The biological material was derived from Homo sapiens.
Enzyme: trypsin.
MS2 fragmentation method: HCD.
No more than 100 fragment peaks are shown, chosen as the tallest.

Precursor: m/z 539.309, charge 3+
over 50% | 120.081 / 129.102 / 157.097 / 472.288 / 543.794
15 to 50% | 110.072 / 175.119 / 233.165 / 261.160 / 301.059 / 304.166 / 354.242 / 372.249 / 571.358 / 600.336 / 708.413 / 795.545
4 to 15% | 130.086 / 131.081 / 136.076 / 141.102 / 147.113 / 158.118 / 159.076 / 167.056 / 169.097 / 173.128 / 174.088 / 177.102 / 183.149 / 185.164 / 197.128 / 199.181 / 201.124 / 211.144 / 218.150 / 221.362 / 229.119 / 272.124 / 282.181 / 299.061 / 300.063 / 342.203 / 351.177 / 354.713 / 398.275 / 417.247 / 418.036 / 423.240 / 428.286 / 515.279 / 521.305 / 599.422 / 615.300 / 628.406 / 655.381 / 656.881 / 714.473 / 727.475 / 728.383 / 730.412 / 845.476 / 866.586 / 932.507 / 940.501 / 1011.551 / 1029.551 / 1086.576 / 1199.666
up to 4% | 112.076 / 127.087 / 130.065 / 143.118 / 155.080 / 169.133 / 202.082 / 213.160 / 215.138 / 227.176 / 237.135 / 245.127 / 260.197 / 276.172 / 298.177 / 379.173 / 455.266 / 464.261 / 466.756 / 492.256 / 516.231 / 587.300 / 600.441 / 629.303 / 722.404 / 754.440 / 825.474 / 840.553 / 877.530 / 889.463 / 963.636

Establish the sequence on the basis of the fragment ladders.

Charge 3+ and m/z 539.309 put the neutral mass of the precursor at 1614.905 Da.

We read the y series from the C-terminus, starting from water plus a proton (19.018):
y1 175.119: +156.101 = R
y? 472.288: +297.169 = a gap, left open
y? 571.358: +99.070 = V
y? 708.413: +137.055 = H
y? 845.476: +137.063 = H
y? 932.507: +87.031 = S
y? 1029.551: +97.044 = P
y? 1086.576: +57.025 = G
y? 1199.666: +113.090 = L/I
Final y -> MH+: 416.25 = a gap, left open

Take a proton (1.007) as the start and read the b series from the N-terminus:
b? 157.097: +156.090 = a gap consistent with R, or G + V
b? 304.166: +147.069 = F
b? 417.247: +113.081 = L/I

The steps fix <156.090>FLLGPSHHV<297.169>R, where a mass stands for residues that they leave open. L = Leu or Ile.

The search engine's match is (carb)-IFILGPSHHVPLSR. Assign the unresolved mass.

156.090 Da is (carb)-I, whose residues add up to 156.090.
297.169 Da is PLS, whose residues add up to 297.169.
The peptide's calculated mass is 1614.899 Da.

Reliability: high, 99%
Annotation: 175.119 = y1, 472.288 = y4, 571.358 = y5, 708.413 = y6, 354.713 = y6++, 845.476 = y7, 423.240 = y7++, 932.507 = y8, 466.756 = y8++, 1029.551 = y9, 515.279 = y9++, 1086.576 = y10, 543.794 = y10++, 1199.666 = y11, 600.336 = y11++, 656.881 = y12++, 730.412 = y13++, 157.097 = b1, 304.166 = b2, 417.247 = b3, 245.127 = y2-NH3, 455.266 = y4-NH3, 1011.551 = y9-H2O, 129.102 = a1, 276.172 = a2, 127.087 = int. GP-CO, 155.080 = int. GP, 169.133 = int. VP-CO, 173.128 = int. LS-CO, 183.149 = int. PL-CO, 197.128 = int. VP, 199.181 = int. IL-CO, 201.124 = int. LS, 211.144 = int. PL, 227.176 = int. IL, 233.165 = int. FI-CO, 237.135 = int. HV, 261.160 = int. FI, 298.177 = int. PLS, 379.173 = int. GPSH, 110.072 = H immonium, 120.081 = F immonium